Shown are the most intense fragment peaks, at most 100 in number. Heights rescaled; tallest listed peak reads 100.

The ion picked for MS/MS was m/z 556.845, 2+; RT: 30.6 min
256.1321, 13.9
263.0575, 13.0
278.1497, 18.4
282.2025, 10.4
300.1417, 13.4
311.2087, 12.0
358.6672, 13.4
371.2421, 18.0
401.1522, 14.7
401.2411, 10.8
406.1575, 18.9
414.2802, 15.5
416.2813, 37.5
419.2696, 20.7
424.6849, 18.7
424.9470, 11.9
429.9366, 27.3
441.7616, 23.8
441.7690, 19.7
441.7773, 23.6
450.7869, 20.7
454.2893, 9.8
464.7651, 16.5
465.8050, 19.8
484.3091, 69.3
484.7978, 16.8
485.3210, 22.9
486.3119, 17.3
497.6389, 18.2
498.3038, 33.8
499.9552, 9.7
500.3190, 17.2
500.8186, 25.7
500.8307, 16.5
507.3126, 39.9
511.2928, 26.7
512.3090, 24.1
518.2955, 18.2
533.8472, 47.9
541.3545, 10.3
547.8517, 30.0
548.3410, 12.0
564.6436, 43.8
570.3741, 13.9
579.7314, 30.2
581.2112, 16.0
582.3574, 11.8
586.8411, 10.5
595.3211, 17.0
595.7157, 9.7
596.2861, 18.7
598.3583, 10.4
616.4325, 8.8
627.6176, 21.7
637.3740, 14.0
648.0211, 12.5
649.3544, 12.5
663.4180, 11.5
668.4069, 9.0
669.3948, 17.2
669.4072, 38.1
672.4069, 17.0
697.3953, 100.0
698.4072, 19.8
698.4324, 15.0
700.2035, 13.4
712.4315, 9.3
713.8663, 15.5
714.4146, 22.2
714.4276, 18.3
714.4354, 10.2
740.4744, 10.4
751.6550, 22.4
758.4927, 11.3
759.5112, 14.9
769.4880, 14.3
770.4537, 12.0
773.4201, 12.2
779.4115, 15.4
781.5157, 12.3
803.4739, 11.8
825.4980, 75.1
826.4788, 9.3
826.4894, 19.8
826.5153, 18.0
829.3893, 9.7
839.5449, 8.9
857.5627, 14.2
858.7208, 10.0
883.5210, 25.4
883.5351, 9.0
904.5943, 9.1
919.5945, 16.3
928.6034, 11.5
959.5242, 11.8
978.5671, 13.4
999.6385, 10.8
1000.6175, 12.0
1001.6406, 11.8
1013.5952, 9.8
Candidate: [+42.0106]-AAAVRSVKGLV
Conf.: almost certain
Other possibilities: none
PTMs: acetylation on the N-terminus
Monoisotopic mass: 1111.6713 Da
Matched intensity: 24%
Protein match: 3-hydroxyacyl-CoA dehydrogenase type-2 (Hsd17b10, O08756)
Position in protein: 2-12
Order taken from the database: S6-V7
Explained peaks:
256.1321  b3
416.2813  y4
441.7616  b9²⁺
498.3038  b10²⁺
500.3190  y10²⁺
511.2928  b5
669.4072  a7
697.3953  b7
740.4744  y7-H2O
758.4927  y7
825.4980  b8
839.5449  y8-H2O
857.5627  y8
928.6034  y9
978.5671  b10-NH3
999.6385  y10

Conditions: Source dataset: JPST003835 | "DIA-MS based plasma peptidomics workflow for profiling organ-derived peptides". organism=Mus musculus. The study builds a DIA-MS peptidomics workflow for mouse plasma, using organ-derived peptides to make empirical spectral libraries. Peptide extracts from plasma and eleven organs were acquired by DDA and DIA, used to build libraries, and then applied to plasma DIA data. Conditions of this sample: material: liver; extract: endogenous peptide extract. Enzyme field: none; sample not digested. Recorded on timsTOF HT.